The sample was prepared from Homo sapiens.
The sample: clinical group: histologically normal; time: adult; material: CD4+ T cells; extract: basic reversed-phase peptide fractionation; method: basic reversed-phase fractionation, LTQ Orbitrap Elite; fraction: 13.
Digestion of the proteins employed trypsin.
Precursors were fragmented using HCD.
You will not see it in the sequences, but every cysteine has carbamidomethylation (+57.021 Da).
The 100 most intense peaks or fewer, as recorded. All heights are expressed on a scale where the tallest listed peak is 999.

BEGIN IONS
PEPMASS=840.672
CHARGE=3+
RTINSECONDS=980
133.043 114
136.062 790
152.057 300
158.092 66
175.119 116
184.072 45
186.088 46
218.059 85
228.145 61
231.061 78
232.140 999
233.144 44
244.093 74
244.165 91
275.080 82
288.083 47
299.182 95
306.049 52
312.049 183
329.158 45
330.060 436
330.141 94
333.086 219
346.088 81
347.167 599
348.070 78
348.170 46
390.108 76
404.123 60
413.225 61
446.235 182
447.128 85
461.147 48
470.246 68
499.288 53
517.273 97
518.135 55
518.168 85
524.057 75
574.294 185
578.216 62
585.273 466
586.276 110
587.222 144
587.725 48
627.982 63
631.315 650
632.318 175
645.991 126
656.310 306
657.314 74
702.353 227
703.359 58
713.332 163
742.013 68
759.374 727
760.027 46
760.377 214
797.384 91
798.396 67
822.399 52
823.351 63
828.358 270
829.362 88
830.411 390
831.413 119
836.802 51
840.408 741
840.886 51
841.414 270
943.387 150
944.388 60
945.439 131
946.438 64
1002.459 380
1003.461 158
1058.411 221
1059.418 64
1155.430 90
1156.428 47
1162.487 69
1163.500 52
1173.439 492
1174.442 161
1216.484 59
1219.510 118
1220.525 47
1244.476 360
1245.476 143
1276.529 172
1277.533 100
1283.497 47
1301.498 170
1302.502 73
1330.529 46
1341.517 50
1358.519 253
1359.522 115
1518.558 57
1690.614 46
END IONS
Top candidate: RAAGGGDAGDDDDAGGCGDAGAGGAVN[+0.9840]GR
Confidence in the match: very high, 99%
Calculated mass: 2518.9963 Da
Backbone bonds with an ion: 26 of 28
From protein: B-cell lymphoma/leukemia 11B (BCL11B, Q9C0K0)
Residues: 626-654
Taxon: Homo sapiens
Order not fixed by the main ion series: R1-A2
Fragment ions: 175.119 -> y1, 232.140 -> y2, 347.167 -> y3, 446.235 -> y4, 517.273 -> y5, 574.294 -> y6, 631.315 -> y7, 702.353 -> y8, 759.374 -> y9, 830.411 -> y10, 945.439 -> y11, 1002.459 -> y12, 1162.487 -> y13, 1219.510 -> y14, 1276.529 -> y15, 228.145 -> b2, 299.182 -> b3, 413.225 -> b5, 470.246 -> b6, 585.273 -> b7, 656.310 -> b8, 713.332 -> b9, 828.358 -> b10, 943.387 -> b11, 1058.411 -> b12, 1173.439 -> b13, 587.222 -> b13++, 1244.476 -> b14, 1301.498 -> b15, 1358.519 -> b16, 1518.558 -> b17, 158.092 -> y1-NH3, 329.158 -> y3-H2O, 330.141 -> y3-NH3, 1155.430 -> b13-H2O, 578.216 -> b13-H2O++, 1283.497 -> b15-H2O, 836.802 -> b19-H2O++, 1216.484 -> a14, 1330.529 -> a16, 186.088 -> internal AGG, 218.059 -> internal GC, 231.061 -> internal DD, 244.093 -> internal GDA, 275.080 -> internal GGC, 288.083 -> internal GDD, 333.086 -> internal CGD, 346.088 -> internal DDD, 390.108 -> internal GCGD, 404.123 -> internal CGDA, 133.043 -> Imm-C(cam), 233.144 -> y2 13C, 348.170 -> y3 13C, 586.276 -> b7 13C, 587.725 -> b13++ 13C, 632.318 -> y7 13C, 657.314 -> b8 13C, 703.359 -> y8 13C, 760.377 -> y9 13C, 829.362 -> b10 13C, 831.413 -> y10 13C, 944.388 -> b11 13C, 946.438 -> y11 13C, 1003.461 -> y12 13C, 1059.418 -> b12 13C, 1156.428 -> b13-H2O 13C, 1163.500 -> y13 13C, 1174.442 -> b13 13C, 1245.476 -> b14 13C, 1277.533 -> y15 13C, 1302.502 -> b15 13C, 1359.522 -> b16 13C